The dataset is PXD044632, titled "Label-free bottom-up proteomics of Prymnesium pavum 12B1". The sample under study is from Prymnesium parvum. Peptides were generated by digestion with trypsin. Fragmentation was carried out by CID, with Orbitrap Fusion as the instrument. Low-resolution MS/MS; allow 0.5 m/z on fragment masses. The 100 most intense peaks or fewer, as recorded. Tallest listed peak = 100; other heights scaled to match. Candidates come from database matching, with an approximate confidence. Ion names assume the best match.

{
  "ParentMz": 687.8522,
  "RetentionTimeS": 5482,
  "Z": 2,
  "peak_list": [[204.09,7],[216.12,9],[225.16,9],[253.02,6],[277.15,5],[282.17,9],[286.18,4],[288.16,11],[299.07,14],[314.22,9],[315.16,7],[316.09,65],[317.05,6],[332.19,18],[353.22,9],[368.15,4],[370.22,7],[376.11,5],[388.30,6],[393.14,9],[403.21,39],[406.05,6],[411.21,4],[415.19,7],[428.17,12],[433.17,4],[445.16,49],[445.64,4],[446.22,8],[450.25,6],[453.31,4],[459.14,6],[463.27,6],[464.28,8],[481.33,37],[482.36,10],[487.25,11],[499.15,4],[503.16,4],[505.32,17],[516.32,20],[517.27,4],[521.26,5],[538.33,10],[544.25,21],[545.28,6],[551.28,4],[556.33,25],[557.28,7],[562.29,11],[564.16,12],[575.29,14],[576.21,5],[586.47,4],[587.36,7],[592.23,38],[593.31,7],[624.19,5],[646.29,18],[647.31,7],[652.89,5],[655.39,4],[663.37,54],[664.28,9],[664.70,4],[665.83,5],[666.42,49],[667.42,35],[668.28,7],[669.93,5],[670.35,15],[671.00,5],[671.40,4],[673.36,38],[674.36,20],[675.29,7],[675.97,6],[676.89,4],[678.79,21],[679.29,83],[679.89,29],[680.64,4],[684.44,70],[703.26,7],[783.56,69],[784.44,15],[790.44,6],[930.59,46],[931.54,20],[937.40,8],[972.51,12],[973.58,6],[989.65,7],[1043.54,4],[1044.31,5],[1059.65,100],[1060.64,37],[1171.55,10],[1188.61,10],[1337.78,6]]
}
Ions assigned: 204.09 (y2 +GK), 332.19 (y3 +Q), 403.21 (y4 +A), 516.32 (y5 +L), 587.36 (y6 +A), 684.44 (y7 +P), 783.56 (y8 +V), 930.59 (y9 +F), 1059.65 (y10 +E), 1188.61 (y11 +E), 316.09 (b2 +WE), 445.16 (b3 +E), 592.23 (b4 +F), 972.51 (b8), 1043.54 (b9 +A), 1171.55 (b10 +Q), 314.22 (y3-H2O), 299.07 (b2-NH3), 428.17 (b3-NH3), 673.36 (b5-H2O), 288.16 (a2), 564.16 (a4), 663.37 (a5), 679.29 (parent-H2O++), 517.27 (y5 M+1), 593.31 (b4 M+1), 674.36 (b5-H2O M+1), 784.44 (y8 M+1), 931.54 (y9 M+1), 973.58 (b8 M+1), 1060.64 (y10 M+1)
Top hit: WEEFVPALAQGK
Probability correct: 99%
Modifications: none
Backbone bonds with an ion: 10 of 11
Protein's organism: Prymnesium parvum